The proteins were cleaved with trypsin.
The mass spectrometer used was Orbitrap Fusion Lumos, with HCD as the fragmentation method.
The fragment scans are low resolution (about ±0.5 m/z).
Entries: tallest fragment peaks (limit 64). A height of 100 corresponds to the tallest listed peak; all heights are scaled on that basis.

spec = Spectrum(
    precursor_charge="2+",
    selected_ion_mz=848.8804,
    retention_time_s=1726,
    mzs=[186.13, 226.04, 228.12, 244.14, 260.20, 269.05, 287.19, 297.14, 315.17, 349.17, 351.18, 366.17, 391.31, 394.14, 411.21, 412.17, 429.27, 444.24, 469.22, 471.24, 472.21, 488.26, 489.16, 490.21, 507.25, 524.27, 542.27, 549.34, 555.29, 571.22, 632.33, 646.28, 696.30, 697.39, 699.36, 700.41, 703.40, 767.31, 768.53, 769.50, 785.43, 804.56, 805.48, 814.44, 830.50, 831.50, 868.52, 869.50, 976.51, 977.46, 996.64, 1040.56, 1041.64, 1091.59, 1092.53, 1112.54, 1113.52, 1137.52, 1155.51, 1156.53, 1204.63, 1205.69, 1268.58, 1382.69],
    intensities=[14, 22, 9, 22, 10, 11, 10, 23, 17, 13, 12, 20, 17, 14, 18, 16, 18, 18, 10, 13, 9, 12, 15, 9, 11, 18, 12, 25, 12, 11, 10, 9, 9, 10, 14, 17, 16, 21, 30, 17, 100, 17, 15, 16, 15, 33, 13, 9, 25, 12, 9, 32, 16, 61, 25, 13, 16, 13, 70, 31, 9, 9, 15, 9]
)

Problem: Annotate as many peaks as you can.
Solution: y2+ +LK at 260.20 | y3+ +M at 391.31 | y5+ +GT at 549.34 | y7+ +AM[Oxidation] at 767.31 | y8+ +T at 868.52 | y10+ +GD at 1040.56 | y11+ +D at 1155.51 | y12+ +I at 1268.58 | y13+ +N at 1382.69 | b2+ +EN at 244.14 | b3+ +A at 315.17 | b4+ +N at 429.27 | b5+ +I at 542.27 | y11-H2O+ at 1137.52 | b2-H2O+ at 226.04 | b3-H2O+ at 297.14 | b4-H2O+ at 411.21 | b5-H2O+ at 524.27 | b7-NH3+ at 697.39 | a3+ at 287.19 | b7-H2O+ or y6+ at 696.30 | y8+ iso1 at 869.50 | y10+ iso1 at 1041.64 | y11+ iso1 at 1156.53

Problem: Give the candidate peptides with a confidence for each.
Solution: ENANIDGDTAM[Oxidation]GTMLK
Confidence: 0.95

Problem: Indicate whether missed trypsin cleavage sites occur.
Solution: It has none.